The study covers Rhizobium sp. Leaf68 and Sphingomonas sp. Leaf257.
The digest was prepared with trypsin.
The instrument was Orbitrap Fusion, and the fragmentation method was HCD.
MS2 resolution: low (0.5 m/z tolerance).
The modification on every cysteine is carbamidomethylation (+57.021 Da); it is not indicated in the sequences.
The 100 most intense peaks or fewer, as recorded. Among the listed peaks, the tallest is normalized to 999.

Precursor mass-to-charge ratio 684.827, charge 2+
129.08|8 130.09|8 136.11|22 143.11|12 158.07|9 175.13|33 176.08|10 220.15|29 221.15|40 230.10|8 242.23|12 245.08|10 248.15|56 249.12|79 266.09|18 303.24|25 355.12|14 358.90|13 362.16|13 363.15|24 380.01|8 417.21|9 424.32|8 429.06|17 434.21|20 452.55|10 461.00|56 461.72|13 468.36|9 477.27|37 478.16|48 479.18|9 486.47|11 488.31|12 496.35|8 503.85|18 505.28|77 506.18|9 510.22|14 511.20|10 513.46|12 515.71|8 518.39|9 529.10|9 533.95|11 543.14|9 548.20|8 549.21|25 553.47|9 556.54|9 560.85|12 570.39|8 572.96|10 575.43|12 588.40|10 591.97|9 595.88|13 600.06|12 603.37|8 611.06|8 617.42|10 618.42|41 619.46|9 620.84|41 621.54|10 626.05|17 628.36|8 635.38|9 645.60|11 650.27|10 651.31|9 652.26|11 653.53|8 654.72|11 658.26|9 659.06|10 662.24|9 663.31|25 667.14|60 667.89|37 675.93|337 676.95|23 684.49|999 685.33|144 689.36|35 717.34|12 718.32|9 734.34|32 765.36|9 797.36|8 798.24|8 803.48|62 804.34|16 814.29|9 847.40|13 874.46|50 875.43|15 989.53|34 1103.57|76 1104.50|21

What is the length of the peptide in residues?
Residue count: 13.

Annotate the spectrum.
175.13 y_1 +R
303.24 y_3 +GA
434.21 y_4 +M
505.28 y_5 +A
618.42 y_6 +I
689.36 y_7 +A
803.48 y_8 +N
874.46 y_9 +A
989.53 y_10 +D
1103.57 y_11 +N
620.84 y_12 2+ +H
266.09 b_2 +QH
417.21 y_4-NH3
488.31 y_5-NH3
248.15 b_2-H2O
249.12 b_2-NH3
362.16 b_3-H2O
363.15 b_3-NH3
477.27 b_4-H2O
478.16 b_4-NH3
548.20 b_5-H2O
549.21 b_5-NH3
662.24 b_6-H2O
663.31 b_6-NH3
734.34 b_7-NH3
847.40 b_8-NH3
675.93 precursor-H2O 2+
479.18 b_4-NH3 iso1
506.18 y_5 iso1
619.46 y_6 iso1
804.34 y_8 iso1
875.43 y_9 iso1
1104.50 y_11 iso1

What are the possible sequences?
QHNDANAIAMGAR
Est. probability: 99%

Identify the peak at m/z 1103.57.
That peak, m/z 1103.57, is y_11: the last 11 residues (NDANAIAMGAR), charge 1+.

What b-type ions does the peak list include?
b2.

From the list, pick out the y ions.
y1, y3, y4, y5, y6, y7, y8, y9, y10, y11 and y12.